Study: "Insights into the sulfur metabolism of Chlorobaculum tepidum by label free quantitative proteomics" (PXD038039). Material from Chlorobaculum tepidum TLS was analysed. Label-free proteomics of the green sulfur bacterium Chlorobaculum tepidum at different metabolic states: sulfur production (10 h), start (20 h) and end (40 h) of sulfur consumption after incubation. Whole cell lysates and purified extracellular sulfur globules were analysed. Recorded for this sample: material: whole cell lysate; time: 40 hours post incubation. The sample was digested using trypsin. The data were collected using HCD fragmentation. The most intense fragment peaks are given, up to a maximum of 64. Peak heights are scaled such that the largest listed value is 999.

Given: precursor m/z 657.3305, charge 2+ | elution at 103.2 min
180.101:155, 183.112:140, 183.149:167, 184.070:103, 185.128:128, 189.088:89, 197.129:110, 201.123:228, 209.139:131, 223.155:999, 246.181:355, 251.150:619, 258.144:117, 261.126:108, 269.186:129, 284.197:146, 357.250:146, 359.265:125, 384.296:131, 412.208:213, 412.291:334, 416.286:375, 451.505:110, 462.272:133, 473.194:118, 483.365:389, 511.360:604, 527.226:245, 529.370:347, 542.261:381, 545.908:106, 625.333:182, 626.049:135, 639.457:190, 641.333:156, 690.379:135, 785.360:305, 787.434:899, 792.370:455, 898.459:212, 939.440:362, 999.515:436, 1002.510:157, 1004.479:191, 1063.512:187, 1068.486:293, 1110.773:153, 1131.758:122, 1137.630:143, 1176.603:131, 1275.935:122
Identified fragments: 223.155 [a2] | 787.434 [y7] | 251.150 [b2] | 792.370 [b7] | 999.515 [y9-CH4SO] | 542.261 [internal-PPAFE] | 939.440 [b8] | 246.181 [y2] | 1068.486 [b9] | 527.226 [b4] | 898.459 [y8-H2O] | 1004.479 [b9-CH4SO] | 1063.512 [y9] | 625.333 [precursor-CH4SO 2+] | 641.333 [internal-PPAFEV] | 690.379 [y6] | 1176.603 [y10]
Possible sequences:
#1 HIM(+15.99)EPPAFEVK, 99%
Monoisotopic mass: 1312.6486 Da | Bond coverage: 7 of 10 | From protein: Osmotically inducible protein C (CT0949, Q8KDU5) | Taxon: Chlorobaculum tepidum | Order not fixed by the main ion series: M3-E4, P6-A7, V10-K11